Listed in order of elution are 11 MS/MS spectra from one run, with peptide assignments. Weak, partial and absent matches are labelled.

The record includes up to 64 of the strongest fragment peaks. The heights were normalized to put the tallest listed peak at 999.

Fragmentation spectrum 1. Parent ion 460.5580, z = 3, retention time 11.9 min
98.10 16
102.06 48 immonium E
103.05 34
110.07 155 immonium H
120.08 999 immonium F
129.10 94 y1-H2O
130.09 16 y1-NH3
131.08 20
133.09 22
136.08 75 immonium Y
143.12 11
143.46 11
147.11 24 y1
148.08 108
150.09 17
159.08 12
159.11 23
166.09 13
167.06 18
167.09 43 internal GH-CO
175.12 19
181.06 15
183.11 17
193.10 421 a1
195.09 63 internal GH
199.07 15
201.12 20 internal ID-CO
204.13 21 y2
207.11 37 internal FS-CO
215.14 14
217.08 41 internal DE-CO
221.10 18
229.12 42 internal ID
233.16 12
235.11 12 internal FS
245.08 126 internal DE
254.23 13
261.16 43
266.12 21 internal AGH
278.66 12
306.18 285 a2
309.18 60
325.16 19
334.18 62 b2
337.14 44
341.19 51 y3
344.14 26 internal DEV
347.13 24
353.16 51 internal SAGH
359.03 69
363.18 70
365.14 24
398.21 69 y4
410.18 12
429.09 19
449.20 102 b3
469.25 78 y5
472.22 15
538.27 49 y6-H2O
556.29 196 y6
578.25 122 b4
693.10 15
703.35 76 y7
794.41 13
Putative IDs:
1. [Carbamidomethyl]-YIDEVFSAGHGK | leaning, 75%

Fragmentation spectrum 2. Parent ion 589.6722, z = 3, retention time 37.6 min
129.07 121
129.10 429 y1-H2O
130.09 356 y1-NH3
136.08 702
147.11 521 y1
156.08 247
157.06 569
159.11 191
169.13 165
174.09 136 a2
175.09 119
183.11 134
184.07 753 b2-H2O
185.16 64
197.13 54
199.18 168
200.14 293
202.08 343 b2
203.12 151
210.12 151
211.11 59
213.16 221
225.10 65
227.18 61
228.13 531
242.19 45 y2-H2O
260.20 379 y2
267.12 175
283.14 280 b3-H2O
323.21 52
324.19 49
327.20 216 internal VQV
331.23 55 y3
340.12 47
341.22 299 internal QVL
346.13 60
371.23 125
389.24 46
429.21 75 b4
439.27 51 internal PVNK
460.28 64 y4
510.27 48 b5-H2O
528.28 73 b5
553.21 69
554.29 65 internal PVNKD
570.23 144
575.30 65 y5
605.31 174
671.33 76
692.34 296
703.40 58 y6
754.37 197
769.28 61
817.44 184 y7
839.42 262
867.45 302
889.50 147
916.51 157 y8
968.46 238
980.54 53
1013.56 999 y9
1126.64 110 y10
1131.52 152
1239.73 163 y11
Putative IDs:
1. [Carbamidomethyl]-GSVQVLLPVNKDEAIK | leaning, 75%

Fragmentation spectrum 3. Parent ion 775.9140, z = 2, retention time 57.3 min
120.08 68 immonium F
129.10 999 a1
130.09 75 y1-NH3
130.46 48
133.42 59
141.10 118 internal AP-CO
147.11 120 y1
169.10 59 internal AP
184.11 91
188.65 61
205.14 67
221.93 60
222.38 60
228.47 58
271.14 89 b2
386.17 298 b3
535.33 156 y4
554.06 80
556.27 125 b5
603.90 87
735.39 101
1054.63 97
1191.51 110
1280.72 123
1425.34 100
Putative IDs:
1. [Carbamidomethyl]-VNDLGFIEAPYKK | tentative, 40%

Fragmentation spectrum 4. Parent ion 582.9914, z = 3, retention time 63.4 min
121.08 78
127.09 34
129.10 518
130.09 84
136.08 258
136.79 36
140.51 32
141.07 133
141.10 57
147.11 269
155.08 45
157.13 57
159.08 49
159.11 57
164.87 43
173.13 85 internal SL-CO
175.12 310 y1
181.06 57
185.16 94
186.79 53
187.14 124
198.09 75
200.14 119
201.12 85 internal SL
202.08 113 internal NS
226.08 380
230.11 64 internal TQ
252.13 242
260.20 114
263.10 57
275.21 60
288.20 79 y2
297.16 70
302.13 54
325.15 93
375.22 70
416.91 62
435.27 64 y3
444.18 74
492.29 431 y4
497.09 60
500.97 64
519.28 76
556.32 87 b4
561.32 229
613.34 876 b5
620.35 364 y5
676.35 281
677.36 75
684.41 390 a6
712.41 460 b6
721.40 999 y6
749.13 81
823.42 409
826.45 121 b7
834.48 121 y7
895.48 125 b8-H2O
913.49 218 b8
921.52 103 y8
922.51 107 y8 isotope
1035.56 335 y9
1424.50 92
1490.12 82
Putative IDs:
1. [Carbamidomethyl]-RITQGVNSLTQGFIR | leaning, 65%

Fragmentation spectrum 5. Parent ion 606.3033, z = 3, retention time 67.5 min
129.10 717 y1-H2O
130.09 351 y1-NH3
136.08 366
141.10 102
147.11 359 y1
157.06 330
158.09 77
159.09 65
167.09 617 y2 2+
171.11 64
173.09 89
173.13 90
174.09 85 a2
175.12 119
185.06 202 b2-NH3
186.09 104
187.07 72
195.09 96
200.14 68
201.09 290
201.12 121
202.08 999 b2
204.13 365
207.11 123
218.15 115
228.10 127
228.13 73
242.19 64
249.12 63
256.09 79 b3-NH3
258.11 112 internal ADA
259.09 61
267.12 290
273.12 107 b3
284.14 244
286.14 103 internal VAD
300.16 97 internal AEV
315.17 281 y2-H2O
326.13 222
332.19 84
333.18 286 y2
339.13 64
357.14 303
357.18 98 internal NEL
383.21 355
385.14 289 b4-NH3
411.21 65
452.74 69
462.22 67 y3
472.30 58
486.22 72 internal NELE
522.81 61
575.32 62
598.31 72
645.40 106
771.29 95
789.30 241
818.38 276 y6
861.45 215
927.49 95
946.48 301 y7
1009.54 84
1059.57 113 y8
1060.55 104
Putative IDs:
1. SNAEVADALKNELEE[Carbamidomethyl]K | leaning, 75%

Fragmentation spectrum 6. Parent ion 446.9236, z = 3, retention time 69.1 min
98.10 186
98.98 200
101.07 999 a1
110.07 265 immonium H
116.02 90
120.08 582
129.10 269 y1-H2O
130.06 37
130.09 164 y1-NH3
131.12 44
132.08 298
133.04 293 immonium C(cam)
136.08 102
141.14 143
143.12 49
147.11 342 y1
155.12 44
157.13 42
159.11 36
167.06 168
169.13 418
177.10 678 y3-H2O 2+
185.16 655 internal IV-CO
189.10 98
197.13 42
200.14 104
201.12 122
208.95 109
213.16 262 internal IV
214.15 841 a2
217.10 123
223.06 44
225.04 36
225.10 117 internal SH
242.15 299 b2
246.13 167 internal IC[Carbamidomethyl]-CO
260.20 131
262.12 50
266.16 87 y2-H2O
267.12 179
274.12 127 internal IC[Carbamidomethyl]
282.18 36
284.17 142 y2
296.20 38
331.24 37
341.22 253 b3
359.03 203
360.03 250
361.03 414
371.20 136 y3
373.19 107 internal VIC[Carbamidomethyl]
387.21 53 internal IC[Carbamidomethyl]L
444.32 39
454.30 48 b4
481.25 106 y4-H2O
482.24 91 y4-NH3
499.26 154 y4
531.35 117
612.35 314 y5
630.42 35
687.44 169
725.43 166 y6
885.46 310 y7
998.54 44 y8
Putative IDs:
1. [Carbamidomethyl]-AIVIC[Carbamidomethyl]LLQSHK | leaning, 70%

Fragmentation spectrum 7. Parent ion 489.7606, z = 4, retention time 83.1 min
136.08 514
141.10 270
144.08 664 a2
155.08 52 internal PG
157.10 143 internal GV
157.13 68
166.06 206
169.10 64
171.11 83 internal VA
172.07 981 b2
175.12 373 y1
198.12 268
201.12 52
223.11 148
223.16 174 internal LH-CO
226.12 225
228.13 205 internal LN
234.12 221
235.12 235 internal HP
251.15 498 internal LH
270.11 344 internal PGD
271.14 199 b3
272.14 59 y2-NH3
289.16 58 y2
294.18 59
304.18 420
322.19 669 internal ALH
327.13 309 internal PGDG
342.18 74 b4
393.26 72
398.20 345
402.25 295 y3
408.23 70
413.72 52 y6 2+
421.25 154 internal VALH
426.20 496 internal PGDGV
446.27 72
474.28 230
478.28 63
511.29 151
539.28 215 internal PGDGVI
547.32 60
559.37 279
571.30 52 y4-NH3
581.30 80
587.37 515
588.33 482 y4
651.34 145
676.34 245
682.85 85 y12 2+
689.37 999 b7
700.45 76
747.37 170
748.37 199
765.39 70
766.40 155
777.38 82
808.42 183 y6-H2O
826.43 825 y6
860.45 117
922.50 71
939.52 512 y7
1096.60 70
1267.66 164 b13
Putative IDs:
1. [Carbamidomethyl]-GGVALHPGDGVIHTWLNR | leaning, 75%

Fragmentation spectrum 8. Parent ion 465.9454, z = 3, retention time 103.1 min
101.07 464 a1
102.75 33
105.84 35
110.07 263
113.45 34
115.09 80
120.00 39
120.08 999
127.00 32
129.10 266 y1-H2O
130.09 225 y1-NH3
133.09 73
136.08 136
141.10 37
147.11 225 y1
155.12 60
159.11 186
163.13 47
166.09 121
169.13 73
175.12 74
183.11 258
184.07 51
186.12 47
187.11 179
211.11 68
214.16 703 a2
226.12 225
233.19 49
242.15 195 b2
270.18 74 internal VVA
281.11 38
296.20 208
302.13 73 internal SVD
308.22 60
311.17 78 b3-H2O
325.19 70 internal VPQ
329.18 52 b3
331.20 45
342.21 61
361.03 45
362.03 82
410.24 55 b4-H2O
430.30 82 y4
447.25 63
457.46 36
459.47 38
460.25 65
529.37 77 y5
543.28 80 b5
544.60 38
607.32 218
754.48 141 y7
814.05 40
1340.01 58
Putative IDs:
1. [Carbamidomethyl]-AISVDVPQVVALK | leaning, 70%

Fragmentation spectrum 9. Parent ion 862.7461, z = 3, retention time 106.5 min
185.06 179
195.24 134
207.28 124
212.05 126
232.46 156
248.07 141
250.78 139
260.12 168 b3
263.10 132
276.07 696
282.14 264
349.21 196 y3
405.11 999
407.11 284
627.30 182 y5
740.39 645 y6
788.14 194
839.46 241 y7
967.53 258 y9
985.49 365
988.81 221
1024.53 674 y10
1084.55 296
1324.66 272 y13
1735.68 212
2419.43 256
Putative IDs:
1. SATAN[Deamidated]GHHLDGSLGGWGGAVIYDTTK | fairly confident, 90%

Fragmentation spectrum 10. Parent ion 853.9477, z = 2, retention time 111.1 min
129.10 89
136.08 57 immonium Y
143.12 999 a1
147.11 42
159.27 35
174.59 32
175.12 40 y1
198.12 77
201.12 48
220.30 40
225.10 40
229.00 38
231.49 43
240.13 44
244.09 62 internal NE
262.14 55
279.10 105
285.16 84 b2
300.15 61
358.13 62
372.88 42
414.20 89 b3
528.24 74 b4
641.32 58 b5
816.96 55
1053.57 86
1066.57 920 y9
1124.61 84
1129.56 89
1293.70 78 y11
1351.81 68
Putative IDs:
1. [Carbamidomethyl]-INENLPYAQATFLR | doubtful, 30%
2. [Carbamidomethyl]-INENIPYAQATFLR | doubtful, 10%
The sequence fits with Ile and with Leu.

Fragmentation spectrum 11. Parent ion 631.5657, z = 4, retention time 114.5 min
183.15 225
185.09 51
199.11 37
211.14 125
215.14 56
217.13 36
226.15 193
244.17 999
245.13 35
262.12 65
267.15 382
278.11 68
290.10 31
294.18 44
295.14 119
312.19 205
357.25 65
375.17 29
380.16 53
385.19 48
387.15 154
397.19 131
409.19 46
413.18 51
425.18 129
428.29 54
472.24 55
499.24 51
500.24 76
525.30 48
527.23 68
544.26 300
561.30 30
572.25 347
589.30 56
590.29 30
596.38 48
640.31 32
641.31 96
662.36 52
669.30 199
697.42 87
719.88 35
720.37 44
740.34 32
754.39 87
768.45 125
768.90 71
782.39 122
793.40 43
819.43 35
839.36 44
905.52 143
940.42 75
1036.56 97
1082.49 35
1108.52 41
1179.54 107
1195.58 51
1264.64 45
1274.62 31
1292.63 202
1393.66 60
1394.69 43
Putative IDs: no reliable match

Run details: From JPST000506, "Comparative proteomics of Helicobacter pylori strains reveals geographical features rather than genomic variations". Conditions of this sample: organism: Helicobacter pylori. The sample was digested using trypsin.